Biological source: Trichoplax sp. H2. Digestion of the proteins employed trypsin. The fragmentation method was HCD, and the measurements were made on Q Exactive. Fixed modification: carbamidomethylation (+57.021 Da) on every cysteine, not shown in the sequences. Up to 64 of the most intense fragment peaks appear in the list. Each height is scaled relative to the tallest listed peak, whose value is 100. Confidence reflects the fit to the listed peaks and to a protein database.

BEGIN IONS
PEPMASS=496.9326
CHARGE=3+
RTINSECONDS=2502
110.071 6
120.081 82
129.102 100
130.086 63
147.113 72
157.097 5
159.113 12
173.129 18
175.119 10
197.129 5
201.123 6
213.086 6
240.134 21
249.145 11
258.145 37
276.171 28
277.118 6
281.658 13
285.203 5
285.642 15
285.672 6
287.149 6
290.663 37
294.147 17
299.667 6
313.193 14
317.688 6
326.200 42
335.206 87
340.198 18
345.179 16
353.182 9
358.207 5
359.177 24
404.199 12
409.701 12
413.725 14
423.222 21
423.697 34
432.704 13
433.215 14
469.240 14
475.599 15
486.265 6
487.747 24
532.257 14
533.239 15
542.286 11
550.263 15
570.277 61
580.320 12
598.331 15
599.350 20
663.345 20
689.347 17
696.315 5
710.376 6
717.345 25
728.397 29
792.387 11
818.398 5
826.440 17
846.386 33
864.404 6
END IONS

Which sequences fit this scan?
RKPDTVEIQQM(ox)K
Confidence in the match: 99%

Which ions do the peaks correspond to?
147.113 y1, 294.147 y2, 550.263 y4, 663.345 y5, 792.387 y6, 285.203 b2, 249.145 b4²⁺, 598.331 b5, 299.667 b5²⁺, 826.440 b7, 413.725 b7²⁺, 129.102 y1-H2O, 130.086 y1-NH3, 277.118 y2-NH3, 358.207 y3-CH4SO, 404.199 y3-H2O, 486.265 y4-CH4SO, 532.257 y4-H2O, 533.239 y4-NH3, 599.350 y5-CH4SO, 728.397 y6-CH4SO, 487.747 y8-H2O²⁺, 580.320 b5-H2O, 290.663 b5-H2O²⁺, 340.198 b6-H2O²⁺, 475.599 precursor-CH4SO³⁺
Likely interfering peptide: FREHFEK [z=2] - 423.222 y3, 570.277 b4, 717.345 b5, 846.386 b6